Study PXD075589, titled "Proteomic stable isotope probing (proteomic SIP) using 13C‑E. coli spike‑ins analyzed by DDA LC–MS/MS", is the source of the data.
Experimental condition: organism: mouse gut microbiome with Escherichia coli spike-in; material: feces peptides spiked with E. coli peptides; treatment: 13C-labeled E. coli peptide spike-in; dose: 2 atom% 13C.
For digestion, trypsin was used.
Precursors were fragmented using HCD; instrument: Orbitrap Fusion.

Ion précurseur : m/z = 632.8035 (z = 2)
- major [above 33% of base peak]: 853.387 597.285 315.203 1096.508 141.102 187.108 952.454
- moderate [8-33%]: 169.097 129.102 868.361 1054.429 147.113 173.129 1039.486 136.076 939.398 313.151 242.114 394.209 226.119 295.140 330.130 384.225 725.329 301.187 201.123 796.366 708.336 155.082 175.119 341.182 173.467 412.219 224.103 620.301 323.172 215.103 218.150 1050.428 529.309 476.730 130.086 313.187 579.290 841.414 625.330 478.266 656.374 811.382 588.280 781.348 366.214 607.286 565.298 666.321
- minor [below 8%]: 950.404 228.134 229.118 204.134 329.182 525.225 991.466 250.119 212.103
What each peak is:
853.387 y8
597.285 y12²⁺
315.203 y3
1096.508 y11
141.102 a2
187.108 internal SV
952.454 y9
169.097 b2
129.102 y1-H2O
147.113 y1
1039.486 y10
136.076 immonium Y
313.151 b4
242.114 internal PGS
394.209 b5-H2O
226.119 b3
295.140 b4-H2O
384.225 a5
725.329 y6
201.123 y2-NH3
796.366 y7
155.082 internal PG
341.182 internal PGSV
412.219 b5
224.103 internal PGS-H2O
218.150 y2
476.730 y9²⁺
130.086 y1-NH3
478.266 y4
588.280 y12-H2O²⁺
565.298 y5
950.404 b10
228.134 internal VGA
Ranking:
#1 APGSVGAC(+57.02)SYPAK (very high)
PTMs: carbamidomethylation on C8
Formula: C54H85N15O18S
Monoisotopic mass: 1263.5918 Da
Share of listed intensity explained: 70%
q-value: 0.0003